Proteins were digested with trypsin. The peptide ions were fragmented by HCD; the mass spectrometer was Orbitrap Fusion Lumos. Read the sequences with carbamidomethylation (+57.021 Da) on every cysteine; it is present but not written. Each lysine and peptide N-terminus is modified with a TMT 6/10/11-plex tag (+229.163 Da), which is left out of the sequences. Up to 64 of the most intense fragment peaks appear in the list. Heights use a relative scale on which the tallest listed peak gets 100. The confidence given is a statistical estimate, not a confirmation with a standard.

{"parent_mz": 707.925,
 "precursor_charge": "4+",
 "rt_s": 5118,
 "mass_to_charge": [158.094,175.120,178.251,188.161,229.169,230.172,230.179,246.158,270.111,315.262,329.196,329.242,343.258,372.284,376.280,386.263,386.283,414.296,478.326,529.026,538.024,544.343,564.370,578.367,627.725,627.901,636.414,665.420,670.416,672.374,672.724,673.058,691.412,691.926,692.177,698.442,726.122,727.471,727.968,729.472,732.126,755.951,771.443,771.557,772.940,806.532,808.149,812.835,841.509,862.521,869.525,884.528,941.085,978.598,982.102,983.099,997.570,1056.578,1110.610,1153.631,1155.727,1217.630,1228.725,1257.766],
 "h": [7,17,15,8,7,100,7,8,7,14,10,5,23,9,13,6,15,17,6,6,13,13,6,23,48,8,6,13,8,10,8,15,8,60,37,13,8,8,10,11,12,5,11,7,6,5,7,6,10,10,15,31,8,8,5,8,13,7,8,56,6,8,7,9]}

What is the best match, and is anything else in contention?
- IAKPSAEVKPGDIVTLEM[Oxidation]AR: firm, 99%

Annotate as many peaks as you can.
y1-NH3 at 158.09, y1 at 175.12, whole tag at 230.17, y2 at 246.16, int(PGD) at 270.11, a1 at 315.26, y3-CH4SO at 329.20, b1 at 343.26, b3²⁺ at 386.28, b2 at 414.30, b5²⁺ at 478.33, b9³⁺ at 538.02, b7²⁺ at 578.37, b12³⁺ at 627.73, b8²⁺ at 627.90, b13³⁺ at 665.42, y6-CH4SO at 672.37, precursor-CH4SO⁴⁺ at 691.93, precursor-CH4SO⁴⁺ iso1 at 692.18, b14³⁺ at 698.44, b15³⁺ at 732.13, y7-CH4SO at 771.44, b3 at 771.56, b9²⁺ at 806.53, b17³⁺ at 812.84, int(PSAEVK) at 841.51, y8-CH4SO at 884.53, b12²⁺ at 941.09, y10-CH4SO at 1056.58, y11-CH4SO at 1153.63, b7 at 1155.73, y11 at 1217.63

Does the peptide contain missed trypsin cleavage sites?
Count: 0.

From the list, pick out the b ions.
b1, b2, b3, b5, b7, b8, b9, b12, b13, b14, b15 and b17.

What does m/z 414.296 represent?
The m/z 414.296 peak is b2, meaning the first 2 residues (IA), charge 1+.